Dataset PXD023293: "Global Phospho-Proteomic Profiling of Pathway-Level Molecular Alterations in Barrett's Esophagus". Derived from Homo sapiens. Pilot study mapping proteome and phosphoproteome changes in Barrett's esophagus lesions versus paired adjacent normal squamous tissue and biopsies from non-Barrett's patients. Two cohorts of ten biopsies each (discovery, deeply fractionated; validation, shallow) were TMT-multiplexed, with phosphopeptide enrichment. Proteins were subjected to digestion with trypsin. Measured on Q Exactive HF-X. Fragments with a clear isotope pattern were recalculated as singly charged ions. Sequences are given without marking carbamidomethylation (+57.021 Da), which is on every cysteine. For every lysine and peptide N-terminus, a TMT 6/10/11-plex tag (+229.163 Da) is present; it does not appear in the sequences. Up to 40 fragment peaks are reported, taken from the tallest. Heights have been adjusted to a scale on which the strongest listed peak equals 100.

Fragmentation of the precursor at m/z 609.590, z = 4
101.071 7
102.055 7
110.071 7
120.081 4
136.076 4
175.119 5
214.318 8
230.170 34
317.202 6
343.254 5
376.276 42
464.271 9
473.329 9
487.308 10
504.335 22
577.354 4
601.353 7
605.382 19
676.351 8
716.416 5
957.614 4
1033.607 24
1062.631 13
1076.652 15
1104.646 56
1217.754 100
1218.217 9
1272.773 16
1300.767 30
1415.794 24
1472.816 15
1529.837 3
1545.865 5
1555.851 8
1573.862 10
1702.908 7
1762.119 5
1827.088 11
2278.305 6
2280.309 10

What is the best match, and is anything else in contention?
{"SFPDKAPVN[Deamidated]GTEQTQK": 0.98}

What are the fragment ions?
* 101.07 = immonium Q
* 102.06 = immonium E
* 120.08 = immonium F
* 230.17 = intact tag
* 317.20 = b1+
* 376.28 = y1+
* 464.27 = b2+
* 487.31 = y2-NH3+
* 504.34 = y2+
* 601.35 = b7++
* 605.38 = y3+
* 676.35 = b4+
* 716.42 = y4-NH3+
* 1033.61 = b5+
* 1076.65 = a6+
* 1104.65 = b6+
* 1272.77 = a8+
* 1300.77 = b8+
* 1415.79 = b9+
* 1472.82 = b10+
* 1545.87 = a11+
* 1555.85 = b11-H2O+
* 1573.86 = b11+
* 1702.91 = b12+

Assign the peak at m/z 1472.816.
m/z 1472.816 is assigned as b10+, that is, the first 10 residues (SFPDKAPVNG), charge 1+.